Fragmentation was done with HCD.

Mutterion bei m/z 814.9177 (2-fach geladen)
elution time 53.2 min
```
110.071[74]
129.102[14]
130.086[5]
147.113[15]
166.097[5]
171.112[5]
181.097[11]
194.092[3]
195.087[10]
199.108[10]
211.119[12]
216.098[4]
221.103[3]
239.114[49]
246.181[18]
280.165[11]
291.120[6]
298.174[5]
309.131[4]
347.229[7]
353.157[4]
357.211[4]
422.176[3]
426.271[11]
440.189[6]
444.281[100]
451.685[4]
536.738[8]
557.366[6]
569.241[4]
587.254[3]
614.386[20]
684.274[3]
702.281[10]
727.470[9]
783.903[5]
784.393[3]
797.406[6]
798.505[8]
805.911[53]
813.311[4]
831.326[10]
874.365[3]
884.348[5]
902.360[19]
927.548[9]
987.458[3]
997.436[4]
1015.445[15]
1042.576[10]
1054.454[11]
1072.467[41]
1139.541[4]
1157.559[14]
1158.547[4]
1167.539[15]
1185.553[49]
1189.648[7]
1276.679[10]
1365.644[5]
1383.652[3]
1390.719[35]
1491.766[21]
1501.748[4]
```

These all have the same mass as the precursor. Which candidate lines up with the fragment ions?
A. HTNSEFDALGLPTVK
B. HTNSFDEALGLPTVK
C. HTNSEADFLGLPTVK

HTNSFDEALGLPTVK, candidate B. Totals of matched b and y ions: 24 for A, 27 for B and 22 for C.

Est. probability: 99%
Matched peaks: 110.071 [immonium H], 129.102 [y1-H2O], 130.086 [y1-NH3], 147.113 [y1], 171.112 [internal LG], 181.097 [internal PT-H2O], 199.108 [internal PT], 211.119 [a2], 216.098 [internal TN], 221.103 [b2-H2O], 239.114 [b2], 246.181 [y2], 280.165 [internal PTV-H2O], 298.174 [internal PTV], 347.229 [y3], 353.157 [b3], 422.176 [b4-H2O], 426.271 [y4-H2O], 440.189 [b4], 444.281 [y4], 451.685 [b8^2+], 536.738 [b10^2+], 557.366 [y5], 569.241 [b5-H2O], 587.254 [b5], 614.386 [y6], 684.274 [b6-H2O], 702.281 [b6], 727.470 [y7], 798.505 [y8], 805.911 [parent-H2O^2+], 813.311 [b7-H2O], 831.326 [b7], 874.365 [a8], 884.348 [b8-H2O], 902.360 [b8], 927.548 [y9], 987.458 [a9], 997.436 [b9-H2O], 1015.445 [b9], 1042.576 [y10], 1054.454 [b10-H2O], 1072.467 [b10], 1157.559 [a11], 1167.539 [b11-H2O], 1185.553 [b11], 1189.648 [y11], 1276.679 [y12], 1365.644 [b13-H2O], 1383.652 [b13], 1390.719 [y13], 1491.766 [y14]